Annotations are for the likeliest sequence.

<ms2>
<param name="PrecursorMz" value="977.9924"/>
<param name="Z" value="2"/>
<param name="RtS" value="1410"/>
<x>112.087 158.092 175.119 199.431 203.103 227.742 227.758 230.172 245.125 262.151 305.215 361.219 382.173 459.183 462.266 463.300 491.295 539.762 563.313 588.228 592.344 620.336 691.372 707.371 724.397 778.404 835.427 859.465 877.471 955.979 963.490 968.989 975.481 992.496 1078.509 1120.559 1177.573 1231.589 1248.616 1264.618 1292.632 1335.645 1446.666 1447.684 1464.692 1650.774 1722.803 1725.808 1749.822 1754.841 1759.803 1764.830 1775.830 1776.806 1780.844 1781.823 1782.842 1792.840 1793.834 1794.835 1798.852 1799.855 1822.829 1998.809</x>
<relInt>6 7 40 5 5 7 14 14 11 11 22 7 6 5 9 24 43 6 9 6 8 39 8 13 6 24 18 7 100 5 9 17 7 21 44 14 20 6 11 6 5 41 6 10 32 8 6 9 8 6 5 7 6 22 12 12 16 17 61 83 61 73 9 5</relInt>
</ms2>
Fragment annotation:
175.119: y1+
262.151: y2+
361.219: y3+
462.266: y4+
563.313: y5+
691.372: y6+
778.404: y7+
877.471: y8+
992.496: y9+
1120.559: y10+
1248.616: y11+
1335.645: y12+
1464.692: y13+
491.295: b1+
620.336: b2+
707.371: b3+
835.427: b4+
963.490: b5+
1078.509: b6+
1177.573: b7+
1264.618: b8+
158.092: y1-NH3+
245.125: y2-NH3+
859.465: y8-H2O+
975.481: y9-NH3+
1231.589: y11-NH3+
1446.666: y13-H2O+
463.300: a1+
592.344: a2+
968.989: precursor-H2O++
203.103: int TT
459.183: int SQQD
112.087: immonium R-NH3
305.215: cleaved tag
What it could be: {"(+304.21)-WESQQDVSQTTVSR": "99%"}
Mods: a TMTpro tag on the N-terminus
Molecular formula: C76[13C]7H132N22[15N]2O30
Precursor mass error: -0.7 ppm
Bond coverage: 13 of 13
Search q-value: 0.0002
Source protein: Kinesin-like protein KIF13B (KIF13B, Q9NQT8)
Protein positions: 1408-1421
Protein's organism: Homo sapiens
Precursor neutral mass: 1953.970 Da

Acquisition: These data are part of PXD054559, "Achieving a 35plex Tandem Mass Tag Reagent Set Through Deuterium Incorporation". The origin of the sample is Homo sapiens. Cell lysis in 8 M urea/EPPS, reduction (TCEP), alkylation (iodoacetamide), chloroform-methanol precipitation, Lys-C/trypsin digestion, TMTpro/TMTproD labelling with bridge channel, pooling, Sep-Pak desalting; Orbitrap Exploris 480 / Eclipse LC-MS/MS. Experimental condition: material: cells. Digestion of the proteins employed trypsin. The method of fragmentation was HCD.